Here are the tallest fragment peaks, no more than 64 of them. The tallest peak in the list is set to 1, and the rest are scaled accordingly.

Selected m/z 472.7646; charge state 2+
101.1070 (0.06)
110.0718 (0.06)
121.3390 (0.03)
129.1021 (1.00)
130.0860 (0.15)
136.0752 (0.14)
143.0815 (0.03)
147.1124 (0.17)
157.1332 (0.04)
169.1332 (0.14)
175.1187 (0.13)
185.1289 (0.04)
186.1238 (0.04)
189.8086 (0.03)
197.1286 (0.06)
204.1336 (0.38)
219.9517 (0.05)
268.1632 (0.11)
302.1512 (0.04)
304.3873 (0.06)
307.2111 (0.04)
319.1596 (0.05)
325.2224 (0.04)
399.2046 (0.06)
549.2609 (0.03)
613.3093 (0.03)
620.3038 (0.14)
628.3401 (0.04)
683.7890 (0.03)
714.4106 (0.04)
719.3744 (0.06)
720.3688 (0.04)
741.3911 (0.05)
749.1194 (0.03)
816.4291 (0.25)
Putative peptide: KPVAMVDGK
How sure: 99%
PTMs: none
Elemental formula: C41H73N11O12S
Mass error: -1.5 ppm
Share of listed intensity explained: 73%
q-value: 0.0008
Neutral mass: 943.515 Da
Residues the ladder does not order: M5-V6
Fragment matches:
101.1070 (0.06) a1+
110.0718 (0.06) ?
121.3390 (0.03) ?
129.1021 (1.00) y1-H2O+
130.0860 (0.15) y1-NH3+
136.0752 (0.14) ?
143.0815 (0.03) ?
147.1124 (0.17) y1+
157.1332 (0.04) ?
169.1332 (0.14) ?
175.1187 (0.13) ?
185.1289 (0.04) ?
186.1238 (0.04) y2-H2O+
189.8086 (0.03) ?
197.1286 (0.06) ?
204.1336 (0.38) y2+
219.9517 (0.05) ?
268.1632 (0.11) internal-PVA
302.1512 (0.04) internal-VAM
304.3873 (0.06) ?
307.2111 (0.04) b3-H2O+
319.1596 (0.05) y3+
325.2224 (0.04) b3+
399.2046 (0.06) internal-PVAM
549.2609 (0.03) y5+
613.3093 (0.03) ?
620.3038 (0.14) y6+
628.3401 (0.04) ?
683.7890 (0.03) ?
714.4106 (0.04) ?
719.3744 (0.06) y7+
720.3688 (0.04) ?
741.3911 (0.05) b7+
749.1194 (0.03) ?
816.4291 (0.25) y8+

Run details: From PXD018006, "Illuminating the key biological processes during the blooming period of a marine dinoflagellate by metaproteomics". Material from Prorocentrum donghaiense was analysed. Experimental condition: material: cells (field phytoplankton); setting: coastal sea, dinoflagellate bloom area; extract: tryptic peptides, high-pH reversed-phase fraction. Digestion enzyme: trypsin. Acquisition details: instrument Q Exactive HF, fragmentation HCD.